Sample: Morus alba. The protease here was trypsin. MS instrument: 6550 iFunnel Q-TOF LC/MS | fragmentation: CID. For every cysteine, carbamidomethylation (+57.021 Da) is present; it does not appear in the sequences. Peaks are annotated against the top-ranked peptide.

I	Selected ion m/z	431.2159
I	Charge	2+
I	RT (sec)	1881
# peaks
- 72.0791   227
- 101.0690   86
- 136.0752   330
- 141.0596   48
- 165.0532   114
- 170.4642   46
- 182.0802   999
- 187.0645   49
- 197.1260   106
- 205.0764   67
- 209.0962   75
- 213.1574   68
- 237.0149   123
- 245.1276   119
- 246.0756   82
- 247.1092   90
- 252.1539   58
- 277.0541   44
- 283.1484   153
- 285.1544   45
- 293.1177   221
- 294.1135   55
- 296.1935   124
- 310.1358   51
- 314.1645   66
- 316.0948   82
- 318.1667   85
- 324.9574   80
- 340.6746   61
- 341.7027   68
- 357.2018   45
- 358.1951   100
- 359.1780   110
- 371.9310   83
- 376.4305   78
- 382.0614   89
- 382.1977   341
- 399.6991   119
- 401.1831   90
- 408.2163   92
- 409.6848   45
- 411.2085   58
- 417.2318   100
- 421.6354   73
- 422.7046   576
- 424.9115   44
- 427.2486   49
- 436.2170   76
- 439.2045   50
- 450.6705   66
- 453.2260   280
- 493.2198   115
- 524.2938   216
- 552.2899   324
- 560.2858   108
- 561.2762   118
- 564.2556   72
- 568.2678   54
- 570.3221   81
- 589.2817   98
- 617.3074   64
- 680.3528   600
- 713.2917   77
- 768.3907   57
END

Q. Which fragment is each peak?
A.
182.08 y1+ +Y
310.14 y2+ +Q
617.31 y5+ +HAV
245.13 b2+ +LM
382.20 b3+ +H
453.23 b4+ +A
552.29 b5+ +V
680.35 b6+ +Q
340.67 b6++
293.12 y2-NH3+
422.70 precursor-NH3++
72.08 V immonium
101.07 Q immonium
136.08 Y immonium

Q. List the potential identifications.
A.
  LMHAVQY, 90%

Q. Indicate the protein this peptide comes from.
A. Putative quinone-oxidoreductase-like protein (L484_015814, W9RLQ1, Morus notabilis), residues 10 to 16 (not unique: other genes encoding it, 2).

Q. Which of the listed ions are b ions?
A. b2, b3, b4, b5 and b6.

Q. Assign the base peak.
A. m/z 182.0802 is y1+: the last residue (Y), charge 1+.

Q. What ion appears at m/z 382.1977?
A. That peak, m/z 382.1977, is b3+: the first 3 residues (LMH), charge 1+.